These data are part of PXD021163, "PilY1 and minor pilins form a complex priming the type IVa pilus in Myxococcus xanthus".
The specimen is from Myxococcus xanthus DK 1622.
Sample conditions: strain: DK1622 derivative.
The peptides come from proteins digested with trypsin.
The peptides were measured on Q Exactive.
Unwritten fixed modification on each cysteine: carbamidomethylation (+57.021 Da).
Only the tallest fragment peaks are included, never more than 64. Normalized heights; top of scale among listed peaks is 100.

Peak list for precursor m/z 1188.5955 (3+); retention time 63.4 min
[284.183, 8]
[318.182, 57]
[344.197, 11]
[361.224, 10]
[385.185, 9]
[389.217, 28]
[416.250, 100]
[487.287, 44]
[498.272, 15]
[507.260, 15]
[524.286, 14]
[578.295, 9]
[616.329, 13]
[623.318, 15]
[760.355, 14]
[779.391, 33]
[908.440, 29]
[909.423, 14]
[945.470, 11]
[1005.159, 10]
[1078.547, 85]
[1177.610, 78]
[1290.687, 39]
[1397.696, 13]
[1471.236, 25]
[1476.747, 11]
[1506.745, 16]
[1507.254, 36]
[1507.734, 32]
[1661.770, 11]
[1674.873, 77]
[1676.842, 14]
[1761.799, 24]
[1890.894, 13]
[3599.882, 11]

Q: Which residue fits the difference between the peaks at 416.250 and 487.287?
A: The residue mass of alanine (A) is 71.037, which matches the gap of 71.037.

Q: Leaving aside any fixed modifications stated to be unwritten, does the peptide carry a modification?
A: No, nothing to report.

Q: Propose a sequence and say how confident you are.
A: FGLAYAFFNQEKDETKPTWIVGLEYEAPTAK (0.99)

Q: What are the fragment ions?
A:
* 318.182 = b3
* 361.224 = a4
* 385.185 = int(PTW)
* 389.217 = b4
* 416.250 = y4
* 487.287 = y5
* 498.272 = int(PTWI)
* 616.329 = y6
* 623.318 = b6
* 779.391 = y7
* 908.440 = y8
* 1078.547 = y10
* 1177.610 = y11
* 1290.687 = y12
* 1397.696 = y24++
* 1471.236 = y25++
* 1506.745 = y26++
* 1507.254 = y26++ iso1
* 1674.873 = y15
* 1761.799 = b15

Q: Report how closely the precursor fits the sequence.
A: Theoretical m/z = 1188.5960, thus error = -0.4 ppm.

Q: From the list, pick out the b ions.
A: b3, b4, b6 and b15.

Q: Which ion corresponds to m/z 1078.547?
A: mz=1078.547; ion=y10; description=the last 10 residues (GLEYEAPTAK), charge 1+

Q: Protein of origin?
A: Porin (MXAN_3553, Q1D6H7), residues 166 to 196.